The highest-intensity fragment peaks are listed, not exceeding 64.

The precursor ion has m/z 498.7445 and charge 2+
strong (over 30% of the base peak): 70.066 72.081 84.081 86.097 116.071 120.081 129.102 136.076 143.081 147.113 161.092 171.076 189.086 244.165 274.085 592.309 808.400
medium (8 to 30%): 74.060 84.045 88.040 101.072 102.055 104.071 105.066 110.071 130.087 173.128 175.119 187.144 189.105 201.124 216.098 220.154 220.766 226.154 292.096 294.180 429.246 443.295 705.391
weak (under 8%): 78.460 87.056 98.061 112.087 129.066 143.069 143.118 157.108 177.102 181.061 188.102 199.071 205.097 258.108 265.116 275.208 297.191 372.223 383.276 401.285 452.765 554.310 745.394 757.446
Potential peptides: {"STCIYGGAPK": "almost certain, 99%"}
Chemical formula: C43H69N11O14S | Monoisotopic mass: 995.4746 Da | Precursor error: -0.2 ppm | Explained intensity: 61% | Backbone bonds with an ion: 7 of 9 | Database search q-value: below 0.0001 | Order not shown by the fragments: S1-T2, G7-A8
Annotation: 147.113 y1+; 244.165 y2+; 372.223 y4+; 429.246 y5+; 592.309 y6+; 705.391 y7+; 808.400 y8+; 189.086 b2+; 292.096 b3+; 129.102 y1-H2O+; 130.087 y1-NH3+; 226.154 y2-H2O+; 297.191 y3-H2O+; 171.076 b2-H2O+; 274.085 b3-H2O+; 161.092 a2+; 101.072 int(GA-CO); 129.066 int(GA); 70.066 immonium P; 74.060 immonium T; 84.081 immonium K-NH3; 86.097 immonium L/I; 136.076 immonium Y

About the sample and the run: Source organism: Homo sapiens. Recorded for this sample: strain: HEK293; material: cell lysate; extract: GFP-Trap affinity pull-down. Proteins were digested with trypsin. The mass spectrometer used was Q Exactive HF-X, with HCD as the fragmentation method.